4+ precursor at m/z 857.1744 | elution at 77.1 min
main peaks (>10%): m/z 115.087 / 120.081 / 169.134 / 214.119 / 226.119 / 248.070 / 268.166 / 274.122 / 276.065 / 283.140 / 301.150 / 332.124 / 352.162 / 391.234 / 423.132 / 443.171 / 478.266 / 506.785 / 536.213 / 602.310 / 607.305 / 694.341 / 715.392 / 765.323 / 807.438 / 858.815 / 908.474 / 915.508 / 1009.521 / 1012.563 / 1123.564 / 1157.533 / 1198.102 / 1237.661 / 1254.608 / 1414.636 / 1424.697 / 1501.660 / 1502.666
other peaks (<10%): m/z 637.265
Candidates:
* DC[Carbamidomethyl]FLTQPVAPESTEKTPTADPQPSLLC[Carbamidomethyl]GPLR (0.90)
Chemical formula: C148H237N39O50S2 | Matched intensity: 41% | Bond coverage: 10 of 30 | From protein: FYVE, RhoGEF and PH domain-containing protein 3 (FGD3, Q5JSP0) | Protein positions: 582-612 | Organism: Homo sapiens | Order not fixed by the main ion series: D1-C2, P7-D20, P21-Q22, S24-L25, C27-R31
Marked peaks: y5 at 602.31; y6 at 715.39; y8 at 915.51; y9 at 1012.56; y9++ at 506.79; y11 at 1237.66; b2 at 276.07; b3 at 423.13; b4 at 536.21; b5 at 637.27; b6 at 765.32; a2 at 248.07; internal PVA at 268.17; immonium F at 120.08

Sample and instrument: The analysed material came from Homo sapiens. Protease: trypsin. Fragmentation was done with HCD.